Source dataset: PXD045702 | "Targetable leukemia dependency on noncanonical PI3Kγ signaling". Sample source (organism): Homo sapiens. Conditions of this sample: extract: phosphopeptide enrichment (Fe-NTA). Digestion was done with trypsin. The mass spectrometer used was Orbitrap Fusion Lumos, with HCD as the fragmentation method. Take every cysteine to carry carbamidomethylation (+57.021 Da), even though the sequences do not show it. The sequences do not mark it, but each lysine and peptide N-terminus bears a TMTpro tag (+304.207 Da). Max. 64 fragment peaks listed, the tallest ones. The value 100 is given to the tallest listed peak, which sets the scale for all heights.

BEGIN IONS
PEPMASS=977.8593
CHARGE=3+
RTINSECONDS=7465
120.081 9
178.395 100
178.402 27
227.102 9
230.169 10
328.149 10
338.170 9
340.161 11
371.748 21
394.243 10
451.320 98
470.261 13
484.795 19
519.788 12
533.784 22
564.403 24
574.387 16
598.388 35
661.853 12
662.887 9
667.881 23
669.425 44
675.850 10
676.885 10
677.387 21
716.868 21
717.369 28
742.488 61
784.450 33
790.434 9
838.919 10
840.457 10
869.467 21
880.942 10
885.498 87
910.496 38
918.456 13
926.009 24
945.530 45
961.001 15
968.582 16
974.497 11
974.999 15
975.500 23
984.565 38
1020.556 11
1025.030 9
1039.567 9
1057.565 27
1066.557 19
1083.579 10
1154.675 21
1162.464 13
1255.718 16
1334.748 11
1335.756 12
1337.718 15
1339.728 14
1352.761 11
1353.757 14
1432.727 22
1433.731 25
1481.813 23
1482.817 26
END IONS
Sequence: VRLS(ph)PEPWTPETGLVTDAFK
Confidence: almost certain, 99%
Modifications: phosphorylation on S4; Bonds covered: 11 of 19; Measured neutral mass: 2930.556 Da
Explained peaks:
ion	m/z
y1	451.320
y2	598.388
y3	669.425
y4	784.450
y5	885.498
y6	984.565
y8	1154.675
y9	1255.718
y11	1481.813
b4	840.457
b6	1066.557
b6²⁺	533.784
b11²⁺	838.919
b14²⁺	974.497
b4-H3PO4	742.488
b4-H3PO4²⁺	371.748
b6-H3PO4	968.582
b6-H3PO4²⁺	484.795
b9-H3PO4	1352.761
b9-H2O	1432.727
b9-H3PO4²⁺	676.885
b9-H2O²⁺	716.868
int. PE	227.102
int. TPE	328.149
immonium F	120.081
b9-H2O²⁺+i	717.369
b14²⁺+i	974.999
b14²⁺+2i	975.500
b9-H3PO4+i	1353.757
b9-H2O+i	1433.731
y11+i	1482.817